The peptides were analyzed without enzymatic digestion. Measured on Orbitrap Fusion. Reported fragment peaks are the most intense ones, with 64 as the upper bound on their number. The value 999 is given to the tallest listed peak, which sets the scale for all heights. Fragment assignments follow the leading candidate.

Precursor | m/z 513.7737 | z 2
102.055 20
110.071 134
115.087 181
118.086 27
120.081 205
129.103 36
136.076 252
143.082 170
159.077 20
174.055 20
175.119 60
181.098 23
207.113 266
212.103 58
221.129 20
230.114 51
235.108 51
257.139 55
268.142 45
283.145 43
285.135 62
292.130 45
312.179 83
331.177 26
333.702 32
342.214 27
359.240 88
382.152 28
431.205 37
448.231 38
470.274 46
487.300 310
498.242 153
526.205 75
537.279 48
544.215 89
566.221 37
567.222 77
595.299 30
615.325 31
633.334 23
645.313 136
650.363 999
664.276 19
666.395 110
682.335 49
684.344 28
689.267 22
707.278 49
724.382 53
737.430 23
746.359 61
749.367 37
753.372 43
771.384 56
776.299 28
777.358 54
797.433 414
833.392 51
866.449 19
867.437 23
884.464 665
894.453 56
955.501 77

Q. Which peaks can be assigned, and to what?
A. 359.240 is y3+ | 487.300 is y4+ | 650.363 is y5+ | 797.433 is y6+ | 884.464 is y7+ | 955.501 is y8+ | 143.082 is b2+ | 230.114 is b3+ | 342.214 is y3-NH3+ | 470.274 is y4-NH3+ | 633.334 is y5-NH3+ | 866.449 is y7-H2O+ | 867.437 is y7-NH3+ | 212.103 is b3-H2O+ | 115.087 is a2+ | 159.077 is internal AS | 207.113 is internal SF-CO | 235.108 is internal SF | 292.130 is internal YQ | 448.231 is internal YQR | 595.299 is internal FYQR | 120.081 is imm F | 136.076 is imm Y

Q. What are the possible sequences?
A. AASFYQRAL, probability 0.99